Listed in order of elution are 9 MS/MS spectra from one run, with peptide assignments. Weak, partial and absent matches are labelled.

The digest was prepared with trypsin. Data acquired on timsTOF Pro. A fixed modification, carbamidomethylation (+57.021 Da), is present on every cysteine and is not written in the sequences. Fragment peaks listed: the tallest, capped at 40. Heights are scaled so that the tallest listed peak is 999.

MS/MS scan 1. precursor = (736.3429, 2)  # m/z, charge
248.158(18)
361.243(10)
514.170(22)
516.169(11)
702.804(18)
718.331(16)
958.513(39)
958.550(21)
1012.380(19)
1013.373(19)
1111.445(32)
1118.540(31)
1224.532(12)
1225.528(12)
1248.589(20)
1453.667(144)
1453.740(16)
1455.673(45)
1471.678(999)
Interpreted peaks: 248.16 -> y2 +TK; 361.24 -> y3 +L; 958.51 -> y9; 1118.54 -> y10 +C; 514.17 -> b4; 1012.38 -> b9; 1111.45 -> b10 +V; 1224.53 -> b11 +L; 1471.68 -> precursor; 1225.53 -> b11 isotope
Interpretation: HSECPSGQEVLTK
P(correct): 90%
Could also be: none
Formula: C60H98N18O23S; Intensity explained: 79%; Order not shown by the fragments: H1-E3, P5-E9, T12-K13

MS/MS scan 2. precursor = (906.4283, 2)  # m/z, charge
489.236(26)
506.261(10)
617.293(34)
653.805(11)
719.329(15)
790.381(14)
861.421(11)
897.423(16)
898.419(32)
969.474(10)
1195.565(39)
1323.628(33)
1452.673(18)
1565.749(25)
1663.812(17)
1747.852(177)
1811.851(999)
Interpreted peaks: 719.33 -> y7; 969.47 -> y9 +HL; 1195.57 -> y11 +PE; 1452.67 -> y13 +EQ; 1565.75 -> y14 +L; 489.24 -> b4; 617.29 -> b5 +Q; 1323.63 -> b11; 653.81 -> b11-17^2; 897.42 -> precursor-18^2; 1811.85 -> precursor
Interpretation: M[Oxidation]VLEQPEHLETAADGR
P(correct): 90%
Could also be: none
Formula: C75H122N22O28S; Intensity explained: 82%; Protein: Biotinidase (LOC116066871, A0A8C9ZR97); Position in protein: 481-496; Order not shown by the fragments: M1-V2, P6-E7, H8-L9, E10-T11, A12-R16

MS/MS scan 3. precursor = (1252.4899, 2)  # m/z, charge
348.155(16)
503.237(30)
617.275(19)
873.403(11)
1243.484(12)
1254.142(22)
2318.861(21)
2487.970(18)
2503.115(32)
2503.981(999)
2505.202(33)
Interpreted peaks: 503.24 -> y4; 617.28 -> y5 +N; 348.16 -> b3 +SPY; 873.40 -> b8-18; 1243.48 -> precursor-18^2; 2503.98 -> precursor
Interpretation: SPYIEVSDNQCM[Oxidation]CSAENPACR
P(correct): 60%
Could also be: none

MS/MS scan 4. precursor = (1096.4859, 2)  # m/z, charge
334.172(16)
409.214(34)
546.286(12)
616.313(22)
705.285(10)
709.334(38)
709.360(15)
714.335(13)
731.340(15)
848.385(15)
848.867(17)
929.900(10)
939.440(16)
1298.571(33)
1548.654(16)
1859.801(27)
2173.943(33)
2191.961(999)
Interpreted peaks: 409.21 -> y3 +YAR; 546.29 -> y4 +H; 709.33 -> y5 +Y; 939.44 -> y7 +TE; 1298.57 -> y11; 1548.65 -> y13 +SY; 848.39 -> y14^2 +F; 929.90 -> y15^2 +Y; 334.17 -> b3 +GYL; 731.34 -> b6 +YFS; 2191.96 -> precursor
Interpretation: GYLYFSYGSSQTEYHYAR
P(correct): 99%
Could also be: none
Formula: C102H134N24O31; Intensity explained: 90%; Protein: Matrix metallopeptidase 30 (mmp30, A0A8C9YZN0); Position in protein: 443-460; Order not shown by the fragments: G1-L3, G8-Q11, T12-E13, Y16-R18

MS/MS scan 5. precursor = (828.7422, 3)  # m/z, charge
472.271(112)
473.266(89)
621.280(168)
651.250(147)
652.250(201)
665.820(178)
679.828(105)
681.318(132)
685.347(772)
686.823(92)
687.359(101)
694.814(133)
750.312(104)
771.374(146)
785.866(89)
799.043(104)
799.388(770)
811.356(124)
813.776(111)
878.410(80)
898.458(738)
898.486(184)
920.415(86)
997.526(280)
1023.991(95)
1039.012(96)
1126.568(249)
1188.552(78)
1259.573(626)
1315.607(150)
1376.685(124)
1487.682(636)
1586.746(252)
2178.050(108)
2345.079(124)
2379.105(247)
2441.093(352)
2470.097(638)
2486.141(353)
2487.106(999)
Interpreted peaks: 473.27 -> y5; 685.35 -> y7 +PD; 799.39 -> y8 +N; 898.46 -> y9 +V; 997.53 -> y10 +V; 1126.57 -> y11 +E; 1259.57 -> b11; 679.83 -> b12^2 +V; 1487.68 -> b13 +E; 1586.75 -> b14 +V; 621.28 -> b11-18^2
Interpretation: YFKPGM[Oxidation]SFDVAVEVVNPDGTPAK
P(correct): 90%
Could also be: none
Formula: C113H170N26O35S; Intensity explained: 46%; Order not shown by the fragments: Y1-A11, P17-D18, G19-K23

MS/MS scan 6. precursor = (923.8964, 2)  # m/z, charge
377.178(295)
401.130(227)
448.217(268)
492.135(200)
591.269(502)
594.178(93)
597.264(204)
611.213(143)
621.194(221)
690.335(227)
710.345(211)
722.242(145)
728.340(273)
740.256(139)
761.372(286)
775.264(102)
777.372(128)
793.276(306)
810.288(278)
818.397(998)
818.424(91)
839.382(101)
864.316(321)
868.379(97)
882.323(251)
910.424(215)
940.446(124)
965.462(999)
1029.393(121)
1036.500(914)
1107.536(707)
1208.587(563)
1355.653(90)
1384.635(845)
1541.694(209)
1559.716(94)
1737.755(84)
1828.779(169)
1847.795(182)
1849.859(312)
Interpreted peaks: 591.27 -> y5; 690.34 -> y6 +V; 761.37 -> y7 +A; 818.40 -> y8 +G; 965.46 -> y9 +F; 1036.50 -> y10 +A; 1107.54 -> y11 +A; 1208.59 -> y12 +T; 1355.65 -> y13 +F; 492.14 -> b4; 740.26 -> b6 +FT; 882.32 -> b8 +AA; 1029.39 -> b9 +F; 621.19 -> b5-18; 722.24 -> b6-18; 793.28 -> b7-18; 864.32 -> b8-18
Interpretation: DDCTFTAAFGAVSEAER
P(correct): 99%
Could also be: none
Formula: C77H115N21O30S; Intensity explained: 60%; Protein: Endoplasmic reticulum protein 44 (erp44, A0A8C9WWT7); Position in protein: 176-192; Order not shown by the fragments: D1-T4, S13-R17

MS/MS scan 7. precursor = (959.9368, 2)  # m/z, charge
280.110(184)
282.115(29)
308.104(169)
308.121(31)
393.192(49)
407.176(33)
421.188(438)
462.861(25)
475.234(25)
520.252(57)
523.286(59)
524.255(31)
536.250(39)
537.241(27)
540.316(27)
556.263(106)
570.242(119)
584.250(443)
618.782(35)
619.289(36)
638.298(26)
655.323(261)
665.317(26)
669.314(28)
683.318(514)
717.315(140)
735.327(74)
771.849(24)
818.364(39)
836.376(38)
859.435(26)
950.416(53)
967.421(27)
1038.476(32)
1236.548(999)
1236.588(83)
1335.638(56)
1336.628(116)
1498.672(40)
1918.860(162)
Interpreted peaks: 735.33 -> y6; 836.38 -> y7 +T; 967.42 -> y8 +M; 1236.55 -> y11 +PTA; 618.78 -> y11^2; 1498.67 -> y13 +YV; 308.10 -> b2 +CF; 421.19 -> b3 +L; 584.25 -> b4 +Y; 683.32 -> b5 +V; 717.32 -> y6-18; 818.36 -> y7-18; 665.32 -> b5-18; 280.11 -> a2; 393.19 -> a3; 655.32 -> a5; 1918.86 -> precursor; 523.29 -> int(FLYV); 619.29 -> y11^2 isotope
Interpretation: CFLYVPTAMTW[Oxidation]ADAEK
P(correct): 80%
Could also be: CFLYVPTAM[Oxidation]TWADAEK (confidence 15%)
Same sequence; the site is what is uncertain.
Protein: C-type lectin domain-containing protein (LOC116053087, A0A8C9WW72); Position in protein: 117-132

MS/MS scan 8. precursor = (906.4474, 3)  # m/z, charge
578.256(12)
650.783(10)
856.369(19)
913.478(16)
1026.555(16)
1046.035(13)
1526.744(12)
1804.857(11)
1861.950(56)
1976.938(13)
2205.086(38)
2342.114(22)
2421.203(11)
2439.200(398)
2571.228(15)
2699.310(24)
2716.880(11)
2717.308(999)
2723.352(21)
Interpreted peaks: 913.48 -> y8; 1026.56 -> y9 +I; 1861.95 -> y16; 2205.09 -> y19 +DID; 2342.11 -> y20 +H; 2439.20 -> y21 +P; 856.37 -> b7; 1804.86 -> b15; 2571.23 -> b22; 2421.20 -> y21-18; 2717.31 -> precursor; 578.26 -> int(PHDID)
Interpretation: FMPHDIDPNLCTHLIYAFSAINK
P(correct): 90%
Could also be: none
Formula: C124H185N31O34S2; Intensity explained: 94%; Protein: chitinase (LOC116043514, A0A8D0AGS5); Position in protein: 40-62; Order not shown by the fragments: F1-M2, D5-D7, P8-L14, Y16-N22

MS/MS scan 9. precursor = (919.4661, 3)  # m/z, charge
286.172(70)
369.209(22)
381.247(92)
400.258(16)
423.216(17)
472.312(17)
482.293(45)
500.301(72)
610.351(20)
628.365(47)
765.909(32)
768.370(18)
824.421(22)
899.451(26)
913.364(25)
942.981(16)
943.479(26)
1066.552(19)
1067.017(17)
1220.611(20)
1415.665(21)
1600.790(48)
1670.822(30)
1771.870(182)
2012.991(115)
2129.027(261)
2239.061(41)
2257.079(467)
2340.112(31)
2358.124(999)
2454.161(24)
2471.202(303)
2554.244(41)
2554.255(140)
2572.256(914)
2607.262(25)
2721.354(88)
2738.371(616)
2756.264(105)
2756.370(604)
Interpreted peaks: 1415.67 -> y11; 1670.82 -> y14 +AAL; 1771.87 -> y15 +T; 942.98 -> y16^2 +I; 2129.03 -> y18 +DE; 2257.08 -> y19 +Q; 2358.12 -> y20 +T; 2471.20 -> y21 +L; 2572.26 -> y22 +T; 286.17 -> b3 +ALT; 500.30 -> b5 +LT; 628.37 -> b6 +Q; 2239.06 -> y19-18; 2340.11 -> y20-18; 2554.26 -> y22-18; 381.25 -> b4-18; 482.29 -> b5-18; 610.35 -> b6-18; 472.31 -> a5; 2756.37 -> precursor; 943.48 -> y16^2 isotope
Interpretation: ALTLTQDEITAALSHTDLEQMWLR
P(correct): 90%
Could also be: none
Formula: C120H194N32O40S; Intensity explained: 77%; Protein: Glutaminyl-peptide cyclotransferase (LOC116042479, A0A8D0AEV0); Position in protein: 49-72; Order not shown by the fragments: A1-L2, D7-E8, A11-L13, S14-R24